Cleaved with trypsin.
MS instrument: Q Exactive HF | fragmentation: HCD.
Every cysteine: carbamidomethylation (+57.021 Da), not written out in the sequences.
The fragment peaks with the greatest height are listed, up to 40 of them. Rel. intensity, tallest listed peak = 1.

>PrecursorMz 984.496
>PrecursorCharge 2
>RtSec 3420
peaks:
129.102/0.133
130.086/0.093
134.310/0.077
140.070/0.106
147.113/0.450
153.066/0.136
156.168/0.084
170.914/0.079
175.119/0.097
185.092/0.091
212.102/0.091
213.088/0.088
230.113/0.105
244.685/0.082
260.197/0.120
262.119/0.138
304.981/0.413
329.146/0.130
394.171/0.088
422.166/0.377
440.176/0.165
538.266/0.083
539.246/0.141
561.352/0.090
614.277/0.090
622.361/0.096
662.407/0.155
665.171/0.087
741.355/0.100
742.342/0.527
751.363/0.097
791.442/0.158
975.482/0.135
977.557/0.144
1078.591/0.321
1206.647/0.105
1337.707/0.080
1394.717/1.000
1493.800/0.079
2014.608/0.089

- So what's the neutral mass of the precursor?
  1966.977 Da; that is (m/z − 1.00728) times 2.

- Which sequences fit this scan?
  QTGSTVGMQTSVETSTLLK - 99%

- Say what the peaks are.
  y1 (147.11) | y2 (260.20) | y5 (561.35) | y6 (662.41) | y7 (791.44) | y9 (977.56) | y10 (1078.59) | y11 (1206.65) | y12 (1337.71) | y13 (1394.72) | y14 (1493.80) | b2 (230.11) | y1-H2O (129.10) | y1-NH3 (130.09) | b2-H2O (212.10) | b2-NH3 (213.09) | b7-NH3 (614.28) | p-H2O++ (975.48)

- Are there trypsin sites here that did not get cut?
  No, none.